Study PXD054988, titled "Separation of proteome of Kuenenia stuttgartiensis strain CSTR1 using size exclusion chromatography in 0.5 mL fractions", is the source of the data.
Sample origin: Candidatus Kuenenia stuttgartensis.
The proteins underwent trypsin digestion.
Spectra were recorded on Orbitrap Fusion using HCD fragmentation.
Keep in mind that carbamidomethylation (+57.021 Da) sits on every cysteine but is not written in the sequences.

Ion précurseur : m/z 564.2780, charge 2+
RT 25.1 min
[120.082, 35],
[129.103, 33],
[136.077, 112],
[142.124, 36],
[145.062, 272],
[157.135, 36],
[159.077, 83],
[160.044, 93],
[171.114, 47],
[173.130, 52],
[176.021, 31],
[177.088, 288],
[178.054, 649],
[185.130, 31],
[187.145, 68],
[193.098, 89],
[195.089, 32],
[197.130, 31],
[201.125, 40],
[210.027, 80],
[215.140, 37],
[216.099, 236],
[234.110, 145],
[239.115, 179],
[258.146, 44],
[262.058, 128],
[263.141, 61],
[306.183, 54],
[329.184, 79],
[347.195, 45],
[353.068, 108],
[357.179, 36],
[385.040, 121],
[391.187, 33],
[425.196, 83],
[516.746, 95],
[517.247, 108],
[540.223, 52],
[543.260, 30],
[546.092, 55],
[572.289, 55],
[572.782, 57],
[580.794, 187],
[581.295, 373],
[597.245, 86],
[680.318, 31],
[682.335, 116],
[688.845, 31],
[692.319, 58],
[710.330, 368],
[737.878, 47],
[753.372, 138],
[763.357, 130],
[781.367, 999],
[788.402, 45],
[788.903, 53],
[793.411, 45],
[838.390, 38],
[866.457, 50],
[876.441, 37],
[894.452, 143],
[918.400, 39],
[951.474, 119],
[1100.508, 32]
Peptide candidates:
1. THWDGLAIGSA	99%
Chemical formula: C50H74N14O16 | Mass error: +0.6 ppm | Share of listed intensity explained: 55% | Organism: Kuenenia stuttgartiensis | Residues the ladder does not order: T1-H2, S10-A11
Ion assignments: int(GS) at 145.06, int(LA-28) at 157.14, y2-18 at 159.08, int(GL) at 171.11, y2 at 177.09, int(LA) at 185.13, y3-18 at 216.10, y3 at 234.11, b2 at 239.12, int(IGS) at 258.15, y4-18 at 329.18, y4 at 347.20, int(DGLA) at 357.18, b7^2 at 391.19, b3 at 425.20, b4 at 540.22, b5 at 597.25, a6 at 682.34, b6-18 at 692.32, b6 at 710.33, a7 at 753.37, b7-18 at 763.36, b7 at 781.37, a8 at 866.46, b8-18 at 876.44, b8 at 894.45, b9 at 951.47